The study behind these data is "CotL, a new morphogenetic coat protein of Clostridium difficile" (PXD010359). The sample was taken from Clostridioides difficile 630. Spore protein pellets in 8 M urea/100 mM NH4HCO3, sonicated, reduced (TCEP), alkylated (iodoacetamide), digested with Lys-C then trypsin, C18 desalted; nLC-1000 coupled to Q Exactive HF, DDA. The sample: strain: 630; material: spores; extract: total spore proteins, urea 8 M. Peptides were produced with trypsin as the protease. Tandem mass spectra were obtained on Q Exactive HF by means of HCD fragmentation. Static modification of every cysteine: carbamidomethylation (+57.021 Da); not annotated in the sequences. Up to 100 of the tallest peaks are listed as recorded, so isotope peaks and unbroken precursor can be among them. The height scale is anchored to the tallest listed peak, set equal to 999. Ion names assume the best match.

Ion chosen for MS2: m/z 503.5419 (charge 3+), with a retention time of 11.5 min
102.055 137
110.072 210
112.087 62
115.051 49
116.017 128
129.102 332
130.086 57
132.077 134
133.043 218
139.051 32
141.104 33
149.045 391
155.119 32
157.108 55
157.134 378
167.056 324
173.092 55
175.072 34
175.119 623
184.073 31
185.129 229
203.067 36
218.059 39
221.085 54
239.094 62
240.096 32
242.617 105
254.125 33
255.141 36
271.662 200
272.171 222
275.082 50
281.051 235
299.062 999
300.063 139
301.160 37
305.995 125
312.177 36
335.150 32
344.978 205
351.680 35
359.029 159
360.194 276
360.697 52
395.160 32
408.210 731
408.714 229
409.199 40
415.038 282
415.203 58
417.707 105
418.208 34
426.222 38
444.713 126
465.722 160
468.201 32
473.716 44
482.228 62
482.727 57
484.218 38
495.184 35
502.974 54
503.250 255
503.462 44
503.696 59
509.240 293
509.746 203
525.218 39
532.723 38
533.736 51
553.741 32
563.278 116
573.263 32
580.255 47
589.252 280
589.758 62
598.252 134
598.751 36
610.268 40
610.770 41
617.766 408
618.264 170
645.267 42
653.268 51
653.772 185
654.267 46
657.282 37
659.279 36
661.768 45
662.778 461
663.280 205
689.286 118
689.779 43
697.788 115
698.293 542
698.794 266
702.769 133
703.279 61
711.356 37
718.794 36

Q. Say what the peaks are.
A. 175.12 -> y1 +R, 272.17 -> y2 +P, 271.66 -> y4²⁺ +NR, 408.21 -> y7²⁺ +SGE, 465.72 -> y8²⁺ +D, 509.24 -> y9²⁺ +S, 589.25 -> y10²⁺ +C, 617.77 -> y11²⁺ +G, 697.79 -> y12²⁺ +C, 275.08 -> b2 +NC, 157.11 -> y1-H2O, 255.14 -> y2-NH3, 711.36 -> y6-NH3, 580.26 -> y10-H2O²⁺, 102.06 -> Imm-E, 112.09 -> Imm-R-NH3, 133.04 -> Imm-C(cam), 408.71 -> y7²⁺ iso1, 509.75 -> y9²⁺ iso1, 589.76 -> y10²⁺ iso1, 618.26 -> y11²⁺ iso1

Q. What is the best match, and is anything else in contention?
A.
  NCGCSDSGENRPR, 90%